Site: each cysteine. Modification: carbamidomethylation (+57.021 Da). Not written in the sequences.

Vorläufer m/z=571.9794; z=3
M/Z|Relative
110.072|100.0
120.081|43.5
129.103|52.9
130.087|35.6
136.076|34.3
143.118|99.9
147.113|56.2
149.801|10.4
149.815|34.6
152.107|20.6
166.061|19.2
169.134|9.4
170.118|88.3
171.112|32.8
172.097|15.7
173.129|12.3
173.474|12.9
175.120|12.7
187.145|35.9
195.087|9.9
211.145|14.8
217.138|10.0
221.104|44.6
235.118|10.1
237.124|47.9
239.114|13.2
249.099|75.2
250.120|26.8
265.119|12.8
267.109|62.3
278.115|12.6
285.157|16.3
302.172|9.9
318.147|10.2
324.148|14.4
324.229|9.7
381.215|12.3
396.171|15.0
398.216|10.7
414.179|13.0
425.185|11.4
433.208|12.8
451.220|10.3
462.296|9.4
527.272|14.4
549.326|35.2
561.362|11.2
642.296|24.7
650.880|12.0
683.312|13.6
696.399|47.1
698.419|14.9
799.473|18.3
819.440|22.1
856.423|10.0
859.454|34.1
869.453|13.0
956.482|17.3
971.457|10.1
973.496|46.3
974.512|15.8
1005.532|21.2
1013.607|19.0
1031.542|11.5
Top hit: EHFSTVK[hydroxyisobutyryl]THLTSLK (90%)
Protein match: Translin (Tsn, Q62348); Location: 63-76
Ion assignments: y1 at 147.113; y5 at 561.362; y6 at 698.419; y7 at 799.473; y8 at 1013.607; y11^2 at 650.880; b2 at 267.109; b3 at 414.179; y1-H2O at 129.103; y1-NH3 at 130.087; b2-H2O at 249.099; b3-H2O at 396.171; b6-H2O at 683.312; a2 at 239.114; int. LTS at 302.172; immonium H at 110.072; immonium F at 120.081

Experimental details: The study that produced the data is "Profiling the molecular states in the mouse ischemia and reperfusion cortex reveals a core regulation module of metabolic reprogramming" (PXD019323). Source organism: Mus musculus. Digestion protease: trypsin. Fragmentation: HCD; instrument: Q Exactive Plus.